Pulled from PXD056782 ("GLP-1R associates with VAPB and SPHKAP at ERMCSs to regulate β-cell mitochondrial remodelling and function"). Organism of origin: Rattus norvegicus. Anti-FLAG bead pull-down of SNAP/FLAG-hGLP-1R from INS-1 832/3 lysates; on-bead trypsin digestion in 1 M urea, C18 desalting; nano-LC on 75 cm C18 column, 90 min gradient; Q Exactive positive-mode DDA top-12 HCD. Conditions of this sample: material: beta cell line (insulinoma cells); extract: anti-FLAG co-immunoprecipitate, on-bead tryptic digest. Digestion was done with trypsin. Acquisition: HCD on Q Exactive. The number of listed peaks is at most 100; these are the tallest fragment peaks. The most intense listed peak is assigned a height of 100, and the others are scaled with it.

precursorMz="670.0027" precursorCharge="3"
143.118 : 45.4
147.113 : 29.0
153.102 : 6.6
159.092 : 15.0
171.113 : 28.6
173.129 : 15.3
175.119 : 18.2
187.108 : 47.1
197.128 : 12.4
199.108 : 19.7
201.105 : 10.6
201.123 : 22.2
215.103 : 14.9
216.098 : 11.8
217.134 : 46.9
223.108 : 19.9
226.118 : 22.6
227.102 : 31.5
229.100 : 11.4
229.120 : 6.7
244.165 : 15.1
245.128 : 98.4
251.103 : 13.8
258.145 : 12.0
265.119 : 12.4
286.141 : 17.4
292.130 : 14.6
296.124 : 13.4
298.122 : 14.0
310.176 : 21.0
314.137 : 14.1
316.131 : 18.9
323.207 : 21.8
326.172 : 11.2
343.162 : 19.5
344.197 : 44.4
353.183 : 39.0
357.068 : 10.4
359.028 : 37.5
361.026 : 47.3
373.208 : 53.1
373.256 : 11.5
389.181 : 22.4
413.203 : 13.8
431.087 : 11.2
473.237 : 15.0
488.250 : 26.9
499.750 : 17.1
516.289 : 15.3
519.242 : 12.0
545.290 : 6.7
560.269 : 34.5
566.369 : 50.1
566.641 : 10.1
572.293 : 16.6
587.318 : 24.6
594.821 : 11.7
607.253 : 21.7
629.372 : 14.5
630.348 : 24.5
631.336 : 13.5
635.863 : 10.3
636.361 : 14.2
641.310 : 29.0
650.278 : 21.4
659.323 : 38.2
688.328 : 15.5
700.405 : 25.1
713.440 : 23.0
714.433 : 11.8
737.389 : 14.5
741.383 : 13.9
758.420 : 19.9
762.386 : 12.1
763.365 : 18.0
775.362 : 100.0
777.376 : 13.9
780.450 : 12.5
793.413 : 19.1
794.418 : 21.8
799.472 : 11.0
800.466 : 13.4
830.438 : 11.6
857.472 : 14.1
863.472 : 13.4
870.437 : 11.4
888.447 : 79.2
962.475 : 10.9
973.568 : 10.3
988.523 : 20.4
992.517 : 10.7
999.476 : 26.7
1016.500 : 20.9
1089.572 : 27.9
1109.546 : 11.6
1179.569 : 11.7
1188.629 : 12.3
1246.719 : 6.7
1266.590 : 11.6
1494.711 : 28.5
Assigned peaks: a2 at 143.118; y1 at 147.113; b2-H2O at 153.102; b2 at 171.113; int(PMS-H2O) at 298.122; y2 at 310.176; int(PMS) at 316.131; int(VPF) at 344.197; y3 at 473.237; y8-H2O++ at 499.750; y4 at 560.269; int(PFVPM) at 572.293; int(PMSYQ) at 607.253; int(PFVPMS) at 659.323; y5 at 688.328; y6 at 775.362; y7-H2O at 870.437; y7 at 888.447; y8-NH3 at 999.476; y8 at 1016.500; y9 at 1179.569; y10 at 1266.590; y12 at 1494.711
ID: AVPFVPMSYQLSQSYYK, 99%
Modifications: none
Calculated monoisotopic mass: 2006.9812 Da
Bond coverage: 12 of 16
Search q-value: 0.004
Source protein: General transcription factor 3C polypeptide 1 (Gtf3c1, Q63505)
Species: Rattus norvegicus
Observed mass: 2006.986 Da
Order not fixed by the main ion series: A1-V2, P3-V5, P6-M7